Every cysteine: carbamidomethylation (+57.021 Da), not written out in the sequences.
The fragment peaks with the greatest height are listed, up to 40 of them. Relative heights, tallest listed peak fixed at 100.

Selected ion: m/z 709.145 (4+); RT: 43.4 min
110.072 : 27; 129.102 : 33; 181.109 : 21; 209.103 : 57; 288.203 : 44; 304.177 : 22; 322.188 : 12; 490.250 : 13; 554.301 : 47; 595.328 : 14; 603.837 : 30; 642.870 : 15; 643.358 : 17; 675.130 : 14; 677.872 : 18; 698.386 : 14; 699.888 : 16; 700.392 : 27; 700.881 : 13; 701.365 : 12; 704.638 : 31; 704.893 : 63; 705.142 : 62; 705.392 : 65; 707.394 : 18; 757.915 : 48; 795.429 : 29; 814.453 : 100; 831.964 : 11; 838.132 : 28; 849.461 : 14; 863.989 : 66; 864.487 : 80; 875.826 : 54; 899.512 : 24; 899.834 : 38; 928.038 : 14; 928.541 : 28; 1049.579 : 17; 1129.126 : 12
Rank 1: HALKGAGTNEKVLTEIIASRTPEELR (99%)
Modified residues: none; Formula: C122H209N37O40; Monoisotopic mass: 2832.5458 Da; Backbone bonds with an ion: 13 of 25; Protein match: Annexin A5 (ANXA5, P08758); Position in protein: 98-123; Measured neutral mass: 2832.551 Da; Order not fixed by the main ion series: G5-T8, N9-E10, I17-E24, L25-R26
Fragment annotation:
110.072 : 27 [imm. H]; 129.102 : 33 [?]; 181.109 : 21 [a(2)]; 209.103 : 57 [b(2)]; 288.203 : 44 [y(2)]; 304.177 : 22 [b(3)-H2O]; 322.188 : 12 [b(3)]; 490.250 : 13 [b(10)²⁺]; 554.301 : 47 [b(11)²⁺]; 595.328 : 14 [b(12)-NH3²⁺]; 603.837 : 30 [b(12)²⁺]; 642.870 : 15 [y(11)²⁺]; 643.358 : 17 [?]; 675.130 : 14 [?]; 677.872 : 18 [?]; 698.386 : 14 [y(12)-H2O²⁺]; 699.888 : 16 [?]; 700.392 : 27 [?]; 700.881 : 13 [?]; 701.365 : 12 [?]; 704.638 : 31 [prec-H2O⁴⁺]; 704.893 : 63 [prec-NH3⁴⁺]; 705.142 : 62 [prec-NH3⁴⁺ isotope]; 705.392 : 65 [prec-NH3⁴⁺ 2nd isotope]; 707.394 : 18 [y(12)²⁺]; 757.915 : 48 [y(13)²⁺]; 795.429 : 29 [y(22)³⁺]; 814.453 : 100 [y(14)²⁺]; 831.964 : 11 [b(16)²⁺]; 838.132 : 28 [y(23)³⁺]; 849.461 : 14 [b(24)³⁺]; 863.989 : 66 [y(15)²⁺]; 864.487 : 80 [y(15)²⁺ isotope]; 875.826 : 54 [y(24)³⁺]; 899.512 : 24 [y(25)³⁺]; 899.834 : 38 [?]; 928.038 : 14 [y(16)²⁺]; 928.541 : 28 [y(16)²⁺ isotope]; 1049.579 : 17 [y(18)²⁺]; 1129.126 : 12 [?]

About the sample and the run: This one is from Homo sapiens. Digestion protease: trypsin. How were the ions fragmented? By HCD.